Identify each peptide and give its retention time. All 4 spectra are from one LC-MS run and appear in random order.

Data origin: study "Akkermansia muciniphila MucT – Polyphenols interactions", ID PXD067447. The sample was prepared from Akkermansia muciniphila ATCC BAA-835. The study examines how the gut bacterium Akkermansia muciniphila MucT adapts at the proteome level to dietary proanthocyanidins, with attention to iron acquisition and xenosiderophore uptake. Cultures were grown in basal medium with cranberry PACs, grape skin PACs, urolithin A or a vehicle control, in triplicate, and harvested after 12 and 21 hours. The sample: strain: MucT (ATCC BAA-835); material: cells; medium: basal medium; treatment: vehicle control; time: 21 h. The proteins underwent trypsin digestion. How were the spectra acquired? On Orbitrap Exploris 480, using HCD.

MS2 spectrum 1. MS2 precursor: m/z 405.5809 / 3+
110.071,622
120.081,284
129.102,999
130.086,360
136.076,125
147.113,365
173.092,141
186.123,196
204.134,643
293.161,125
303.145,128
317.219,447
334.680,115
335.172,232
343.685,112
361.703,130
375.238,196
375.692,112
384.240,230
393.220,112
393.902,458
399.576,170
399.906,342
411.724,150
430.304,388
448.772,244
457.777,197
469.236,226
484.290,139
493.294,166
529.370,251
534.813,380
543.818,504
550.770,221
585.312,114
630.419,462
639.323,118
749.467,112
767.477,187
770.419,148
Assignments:
147.113  y1 +K
204.134  y2 +G
317.219  y3 +L
430.304  y4 +I
529.370  y5 +V
630.419  y6 +T
767.477  y7 +H
384.240  y7++
457.777  y8++ +F
493.294  y9++ +A
543.818  y10++ +T
585.312  b5
293.161  b5++
343.685  b6++ +T
393.220  b7++ +V
534.813  b10++ +ILG
129.102  y1-H2O
130.086  y1-NH3
186.123  y2-H2O
749.467  y7-H2O
375.238  y7-H2O++
448.772  y8-H2O++
484.290  y9-H2O++
334.680  b6-H2O++
335.172  b6-NH3++
399.576  prec-H2O+++
399.906  prec-NH3+++
173.092  int(TA)
110.071  H immonium
120.081  F immonium
ID: KTAFHTVILGK
Reliability: confident
Alternative assignments: none in contention
Recorded at 16.7 min

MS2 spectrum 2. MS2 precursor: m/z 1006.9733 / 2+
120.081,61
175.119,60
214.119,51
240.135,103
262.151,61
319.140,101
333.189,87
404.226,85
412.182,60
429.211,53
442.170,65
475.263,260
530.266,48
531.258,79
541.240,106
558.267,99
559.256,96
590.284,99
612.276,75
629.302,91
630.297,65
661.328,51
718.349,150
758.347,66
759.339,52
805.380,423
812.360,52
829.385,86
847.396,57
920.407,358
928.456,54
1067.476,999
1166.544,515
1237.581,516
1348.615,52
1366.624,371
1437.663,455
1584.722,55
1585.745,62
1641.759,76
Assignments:
175.119  y1 +R
262.151  y2 +S
333.189  y3 +A
404.226  y4 +A
475.263  y5 +A
590.284  y6 +D
661.328  y7 +A
718.349  y8 +G
805.380  y9 +S
920.407  y10 +D
1067.476  y11 +F
1166.544  y12 +V
1237.581  y13 +A
1366.624  y14 +E
1437.663  y15 +A
1584.722  y16 +F
1641.759  y17 +G
429.211  b5
847.396  b9
1348.615  y14-H2O
240.135  b3-H2O
412.182  b5-NH3
558.267  b6-H2O
559.256  b6-NH3
629.302  b7-H2O
758.347  b8-H2O
829.385  b9-H2O
928.456  b10-H2O
214.119  int(VN)
319.140  int(NGF)
120.081  F immonium
ID: GTVNGFAEAVFDSGADAAASR
Reliability: confident
Alternative assignments: none in contention
Recorded at 38.8 min

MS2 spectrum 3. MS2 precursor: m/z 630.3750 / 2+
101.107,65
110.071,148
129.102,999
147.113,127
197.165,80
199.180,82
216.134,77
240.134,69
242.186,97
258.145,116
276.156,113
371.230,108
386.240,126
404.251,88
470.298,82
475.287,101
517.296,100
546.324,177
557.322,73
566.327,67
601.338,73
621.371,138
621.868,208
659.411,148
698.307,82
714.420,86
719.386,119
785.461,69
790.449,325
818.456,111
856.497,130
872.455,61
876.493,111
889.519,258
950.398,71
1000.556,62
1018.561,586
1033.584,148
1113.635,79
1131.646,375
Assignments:
147.113  y1 +K
276.156  y2 +E
404.251  y3 +K
475.287  y4 +A
546.324  y5 +A
659.411  y6 +I
790.449  y7 +M
889.519  y8 +V
1018.561  y9 +E
1131.646  y10 +L
566.327  y10++
242.186  b2 +KL
371.230  b3 +E
470.298  b4 +V
601.338  b5 +M
714.420  b6 +I
785.461  b7 +A
856.497  b8 +A
1113.635  b10 +KE
557.322  b10++
129.102  y1-H2O
258.145  y2-H2O
386.240  y3-H2O
1000.556  y9-H2O
101.107  a1
621.371  prec-H2O++
621.868  prec-H2O++ 13C
ID: KLEVMIAAKEK
Reliability: confident
Alternative assignments: none in contention
Recorded at 15.2 min

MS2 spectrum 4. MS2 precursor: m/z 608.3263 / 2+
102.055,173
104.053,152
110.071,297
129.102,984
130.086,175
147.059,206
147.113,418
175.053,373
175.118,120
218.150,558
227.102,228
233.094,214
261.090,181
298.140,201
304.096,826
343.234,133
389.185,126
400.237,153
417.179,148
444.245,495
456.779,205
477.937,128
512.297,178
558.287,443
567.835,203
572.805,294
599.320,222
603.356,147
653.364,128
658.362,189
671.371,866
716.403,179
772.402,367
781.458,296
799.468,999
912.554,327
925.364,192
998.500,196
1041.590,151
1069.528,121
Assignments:
147.113  y1 +K
218.150  y2 +A
444.245  y4 +PE
558.287  y5 +N
671.371  y6 +L
799.468  y7 +K
400.237  y7++
912.554  y8 +I
456.779  y8++
1041.590  y9 +E
572.805  y10++ +C
175.053  b2 +AC
304.096  b3 +E
417.179  b4 +I
658.362  b6 +KL
772.402  b7 +N
998.500  b9 +PE
1069.528  b10 +A
129.102  y1-H2O
130.086  y1-NH3
653.364  y6-H2O
781.458  y7-H2O
512.297  y9-H2O++
147.059  a2
389.185  a4
599.320  prec-H2O++
227.102  int(PE)
298.140  int(PEA)
102.055  E immonium
ID: ACEIKLNPEAK
Reliability: confident
Alternative assignments: none in contention
Recorded at 17.3 min